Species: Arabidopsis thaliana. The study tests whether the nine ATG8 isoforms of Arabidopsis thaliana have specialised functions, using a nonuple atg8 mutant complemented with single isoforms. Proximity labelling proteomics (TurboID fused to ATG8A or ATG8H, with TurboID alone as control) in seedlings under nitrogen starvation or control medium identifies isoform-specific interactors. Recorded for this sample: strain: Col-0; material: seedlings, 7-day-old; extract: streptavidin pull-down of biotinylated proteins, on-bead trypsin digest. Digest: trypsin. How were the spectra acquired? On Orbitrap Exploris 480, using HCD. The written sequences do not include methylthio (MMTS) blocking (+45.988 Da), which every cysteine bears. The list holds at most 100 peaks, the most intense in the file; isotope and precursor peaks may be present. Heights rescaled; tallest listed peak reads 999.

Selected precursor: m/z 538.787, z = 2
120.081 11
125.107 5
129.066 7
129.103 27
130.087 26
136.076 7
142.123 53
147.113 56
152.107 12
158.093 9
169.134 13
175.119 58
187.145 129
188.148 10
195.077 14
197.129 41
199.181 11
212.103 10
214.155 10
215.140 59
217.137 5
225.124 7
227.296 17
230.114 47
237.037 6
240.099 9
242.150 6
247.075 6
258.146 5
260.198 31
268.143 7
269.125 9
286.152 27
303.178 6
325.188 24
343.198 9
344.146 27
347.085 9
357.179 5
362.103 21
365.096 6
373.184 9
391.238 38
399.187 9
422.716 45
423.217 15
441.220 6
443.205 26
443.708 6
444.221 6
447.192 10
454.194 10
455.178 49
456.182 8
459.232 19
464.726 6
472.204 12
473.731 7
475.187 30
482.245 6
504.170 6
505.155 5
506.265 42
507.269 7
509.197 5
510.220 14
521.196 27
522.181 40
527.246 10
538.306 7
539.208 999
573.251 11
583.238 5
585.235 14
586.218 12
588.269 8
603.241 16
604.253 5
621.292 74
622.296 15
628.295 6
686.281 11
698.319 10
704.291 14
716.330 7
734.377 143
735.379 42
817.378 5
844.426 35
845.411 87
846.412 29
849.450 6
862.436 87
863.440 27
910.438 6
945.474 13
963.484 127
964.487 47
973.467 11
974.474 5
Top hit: ITQLDDMIK
Conf.: 0.50
Close rivals: ITQIDDMIK (0.50)
Peak labels for the leading candidate:
- y1, 147.113
- y2, 260.198
- y3, 391.238
- y4, 506.265
- y5, 621.292
- y6, 734.377
- y7, 862.436
- y8, 963.484
- y8++, 482.245
- b2, 215.140
- b3, 343.198
- b7, 817.378
- y1-H2O, 129.103
- y1-NH3, 130.087
- y7-H2O, 844.426
- y7-NH3, 845.411
- y7-H2O++, 422.716
- y8-H2O, 945.474
- y8-NH3++, 473.731
- b2-H2O, 197.129
- b3-H2O, 325.188
- a2, 187.145
- int TQ-H2O, 212.103
- int QL-CO, 214.155
- int TQ, 230.114
- int QL, 242.150
- int DM, 247.075
- int LDD, 344.146
- int QLD, 357.179
- int DDM, 362.103
- int QLDD, 472.204
- int LDDM, 475.187
- a2 isotope, 188.148
- y7-H2O++ isotope, 423.217
- y4 isotope, 507.269
- y5 isotope, 622.296
- y6 isotope, 735.379
- y7-NH3 isotope, 846.412
- y7 isotope, 863.440
- y8 isotope, 964.487